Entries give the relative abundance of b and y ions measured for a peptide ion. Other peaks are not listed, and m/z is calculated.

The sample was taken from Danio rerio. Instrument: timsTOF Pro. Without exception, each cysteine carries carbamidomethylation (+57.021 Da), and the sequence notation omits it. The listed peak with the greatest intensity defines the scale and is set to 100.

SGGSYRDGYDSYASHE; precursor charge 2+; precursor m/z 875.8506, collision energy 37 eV
• 285.119,94% y2
• 372.151,100% y3
• 443.188,41% y4
• 606.252,39% y5
• 608.279,26% b6
• 693.284,68% y6
• 723.306,18% b7
• 808.311,22% y7
• 1028.396,43% y9
• 1058.417,18% b10
• 1143.422,9% y10
• 1145.449,40% b11
• 1379.550,30% b13

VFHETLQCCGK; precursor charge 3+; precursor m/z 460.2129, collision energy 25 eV
• 204.134,42% y2
• 262.601,34% y4^2+
• 326.631,58% y5^2+
• 364.165,56% y3
• 364.192,59% b6^2+
• 384.203,95% b3
• 498.218,18% y8^2+
• 513.246,100% b4
• 524.196,87% y4
• 566.747,57% y9^2+
• 614.293,86% b5
• 640.282,40% y10^2+
• 652.254,83% y5
• 727.377,24% b6
• 765.338,8% y6
• 855.436,27% b7
• 866.386,22% y7
• 995.428,8% y8

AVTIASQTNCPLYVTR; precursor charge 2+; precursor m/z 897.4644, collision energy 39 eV
• 272.160,67% b3
• 276.167,73% y2
• 375.235,100% y3
• 385.245,77% b4
• 456.282,43% b5
• 538.298,58% y4
• 543.314,39% b6
• 651.382,10% y5
• 671.372,5% b7
• 748.435,85% y6
• 772.420,27% b8
• 886.463,4% b9
• 908.466,32% y7
• 1022.509,37% y8
• 1046.494,22% b10
• 1123.556,29% y9
• 1251.615,11% y10
• 1256.630,5% b12
• 1338.647,4% y11
• 1409.684,4% y12

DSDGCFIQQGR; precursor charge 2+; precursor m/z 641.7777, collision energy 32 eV
• 203.066,19% b2
• 232.140,14% y2
• 318.093,16% b3
• 360.199,33% y3
• 375.115,22% b4
• 488.258,100% y4
• 535.145,33% b5
• 601.342,67% y5
• 682.214,14% b6
• 748.410,37% y6
• 795.298,4% b7
• 908.441,17% y7
• 965.462,28% y8
• 1080.489,4% y9

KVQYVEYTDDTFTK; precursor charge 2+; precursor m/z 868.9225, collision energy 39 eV
• 248.160,100% y2
• 356.229,89% b3
• 395.229,55% y3
• 496.277,80% y4
• 519.293,27% b4
• 611.304,11% y5
• 618.361,78% b5
• 726.330,12% y6
• 747.404,24% b6
• 827.378,13% y7
• 990.441,28% y8
• 1119.484,39% y9
• 1218.552,11% y10

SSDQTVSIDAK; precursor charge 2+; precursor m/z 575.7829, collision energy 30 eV
• 218.150,59% y2
• 333.177,38% y3
• 418.157,27% b4
• 446.261,41% y4
• 519.205,45% b5
• 533.293,58% y5
• 618.273,9% b6
• 632.361,74% y6
• 705.305,11% b7
• 733.409,100% y7
• 861.468,22% y8
• 976.495,20% y9

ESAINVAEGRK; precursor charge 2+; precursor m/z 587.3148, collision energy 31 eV
• 303.214,53% y2
• 360.235,100% y3
• 401.203,13% b4
• 489.278,44% y4
• 515.246,60% b5
• 560.315,96% y5
• 614.314,44% b6
• 659.383,53% y6
• 685.352,47% b7
• 773.426,63% y7
• 886.510,63% y8
• 957.548,55% y9
• 1027.517,32% b10

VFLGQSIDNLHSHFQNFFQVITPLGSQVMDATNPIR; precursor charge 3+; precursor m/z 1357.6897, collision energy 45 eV
• 360.228,100% b3
• 385.256,67% y3
• 499.299,52% y4
• 600.346,26% y5
• 1130.550,80% b19^2+
• 1180.085,87% b20^2+
• 1231.610,20% y11
• 1236.627,52% b21^2+

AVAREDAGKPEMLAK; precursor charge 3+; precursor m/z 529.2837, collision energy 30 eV
• 218.150,12% y2
• 242.150,14% b3
• 321.664,7% b6^2+
• 331.234,17% y3
• 344.689,50% y6^2+
• 357.182,10% b7^2+
• 385.693,11% b8^2+
• 398.251,14% b4
• 408.736,21% y7^2+
• 437.247,8% y8^2+
• 449.741,11% b9^2+
• 462.274,82% y4
• 472.765,14% y9^2+
• 498.267,30% b10^2+
• 527.294,19% b5
• 530.279,16% y10^2+
• 562.788,13% b11^2+
• 591.317,26% y5
• 594.800,9% y11^2+
• 628.309,12% b12^2+
• 642.321,100% b6
• 684.851,14% b13^2+
• 688.370,52% y6
• 708.369,26% y13^2+
• 713.358,28% b7
• 720.369,16% b14^2+
• 757.903,14% y14^2+
• 770.379,48% b8
• 816.465,2% y7
• 873.486,2% y8
• 898.474,40% b9
• 944.523,8% y9
• 1059.550,2% y10
• 1124.569,4% b11
• 1255.610,4% b12

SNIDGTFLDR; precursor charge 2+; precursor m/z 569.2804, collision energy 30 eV
• 290.146,61% y2
• 315.166,39% b3
• 403.230,52% y3
• 550.298,75% y4
• 651.346,63% y5
• 708.367,30% y6
• 735.331,34% b7
• 823.394,100% y7
• 936.479,15% y8
• 1050.521,28% y9

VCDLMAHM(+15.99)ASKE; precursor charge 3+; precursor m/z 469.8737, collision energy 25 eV
• 276.155,48% y2
• 359.663,76% y6^2+
• 363.187,10% y3
• 375.133,17% b3
• 395.182,73% y7^2+
• 434.225,10% y4
• 460.702,65% y8^2+
• 517.244,73% y9^2+
• 574.757,100% y10^2+
• 581.260,83% y5
• 654.773,73% y11^2+
• 718.319,10% y6
• 789.356,31% y7
• 827.354,10% b7
• 920.396,10% y8
• 1033.480,12% y9

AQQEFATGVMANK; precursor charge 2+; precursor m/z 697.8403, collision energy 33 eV
• 200.103,52% b2
• 261.156,91% y2
• 328.162,54% b3
• 332.193,61% y3
• 457.204,61% b4
• 463.233,94% y4
• 562.302,100% y5
• 604.273,45% b5
• 619.323,79% y6
• 675.310,46% b6
• 720.371,37% y7
• 776.357,24% b7
• 791.408,82% y8
• 932.447,57% b9
• 938.476,22% y9
• 1067.519,29% y10
• 1195.578,14% y11

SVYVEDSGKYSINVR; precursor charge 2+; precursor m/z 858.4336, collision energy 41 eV
• 274.187,61% y2
• 350.171,100% b3
• 388.230,56% y3
• 449.239,27% b4
• 501.314,10% y4
• 578.282,66% b5
• 588.346,72% y5
• 693.309,43% b6
• 751.410,46% y6
• 780.341,25% b7
• 837.362,61% b8
• 879.505,9% y7
• 936.526,70% y8
• 965.457,10% b9
• 1023.558,13% y9
• 1128.521,38% b10
• 1138.585,48% y10
• 1267.628,14% y11
• 1366.696,9% y12

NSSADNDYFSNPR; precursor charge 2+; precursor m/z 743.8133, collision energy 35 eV
• 202.082,13% b2
• 272.172,44% y2
• 289.114,14% b3
• 360.151,38% b4
• 386.215,30% y3
• 473.247,100% y4
• 475.178,24% b5
• 589.221,36% b6
• 620.315,51% y5
• 704.248,7% b7
• 783.378,26% y6
• 898.405,15% y7
• 1012.448,14% y8
• 1014.380,22% b9
• 1127.475,20% y9
• 1198.512,20% y10
• 1215.455,21% b11
• 1285.544,5% y11